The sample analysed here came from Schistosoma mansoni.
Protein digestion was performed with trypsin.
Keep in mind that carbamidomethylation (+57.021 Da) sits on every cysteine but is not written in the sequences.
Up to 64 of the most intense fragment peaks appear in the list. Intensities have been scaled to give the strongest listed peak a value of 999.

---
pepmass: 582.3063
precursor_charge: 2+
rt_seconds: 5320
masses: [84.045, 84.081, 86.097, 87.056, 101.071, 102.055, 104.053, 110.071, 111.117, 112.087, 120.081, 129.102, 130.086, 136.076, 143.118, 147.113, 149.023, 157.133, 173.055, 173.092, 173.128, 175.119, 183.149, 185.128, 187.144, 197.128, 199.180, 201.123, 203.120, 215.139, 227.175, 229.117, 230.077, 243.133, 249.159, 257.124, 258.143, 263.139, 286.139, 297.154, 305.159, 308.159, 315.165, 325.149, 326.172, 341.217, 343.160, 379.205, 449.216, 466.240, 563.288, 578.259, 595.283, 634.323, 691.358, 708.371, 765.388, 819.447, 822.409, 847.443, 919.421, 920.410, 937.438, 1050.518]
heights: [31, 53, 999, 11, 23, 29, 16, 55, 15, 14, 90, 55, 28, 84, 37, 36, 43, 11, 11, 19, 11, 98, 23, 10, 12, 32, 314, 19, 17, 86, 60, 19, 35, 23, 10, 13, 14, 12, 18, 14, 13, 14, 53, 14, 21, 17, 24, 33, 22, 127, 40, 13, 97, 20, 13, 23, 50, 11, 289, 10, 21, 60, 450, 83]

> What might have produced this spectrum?
* ILN(+0.98)GGIESGFR [secure]

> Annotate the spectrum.
imm. E-H2O 84.045, imm. L/I 86.097, imm. E 102.055, imm. R-NH3 112.087, imm. F 120.081, N(+0.98)G internal 173.055, y1 175.119, a2 199.180, LN(+0.98)-CO internal 201.123, IE-CO internal 215.139, b2 227.175, LN(+0.98) internal 229.117, N(+0.98)GG internal 230.077, IE internal 243.133, LN(+0.98)G internal 286.139, y2-NH3 305.159, LN(+0.98)GG internal 343.160, y3 379.205, y4-NH3 449.216, y4 466.240, y5-NH3 578.259, y5 595.283, y6 708.371, y7 765.388, y8 822.409, y9-H2O 919.421, y9-NH3 920.410, y9 937.438, y10 1050.518